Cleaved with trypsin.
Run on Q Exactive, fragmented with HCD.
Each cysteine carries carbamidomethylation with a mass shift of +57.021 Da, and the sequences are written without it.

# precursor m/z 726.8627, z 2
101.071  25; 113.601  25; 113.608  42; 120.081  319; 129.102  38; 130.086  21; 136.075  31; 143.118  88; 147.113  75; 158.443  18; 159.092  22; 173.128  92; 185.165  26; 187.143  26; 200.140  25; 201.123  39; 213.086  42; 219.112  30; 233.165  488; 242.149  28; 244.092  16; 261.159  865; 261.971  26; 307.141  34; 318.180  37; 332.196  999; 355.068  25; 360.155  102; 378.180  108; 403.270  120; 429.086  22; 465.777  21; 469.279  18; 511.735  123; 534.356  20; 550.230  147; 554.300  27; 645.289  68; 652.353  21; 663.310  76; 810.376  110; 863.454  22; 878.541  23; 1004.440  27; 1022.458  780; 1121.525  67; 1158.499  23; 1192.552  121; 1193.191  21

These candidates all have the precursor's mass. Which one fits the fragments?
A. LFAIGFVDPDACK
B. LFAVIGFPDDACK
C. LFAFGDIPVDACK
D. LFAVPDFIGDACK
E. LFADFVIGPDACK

Pick D, LFAVPDFIGDACK. How many b and y ions match? 8 for A, 9 for B, 7 for C, 12 for D and 8 for E.

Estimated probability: 99%
Marked peaks:
F immonium	120.081
y1-H2O	129.102
y1-NH3	130.086
y1	147.113
internal PD	213.086
internal FA	219.112
a2	233.165
internal GDA	244.092
b2	261.159
y2	307.141
internal FAV	318.180
b3	332.196
internal PDF	360.155
y3	378.180
y9++	511.735
y5	550.230
internal PDFIGD	645.289
y6	663.310
y7	810.376
y9-H2O	1004.440
y9	1022.458
y10	1121.525
y11	1192.552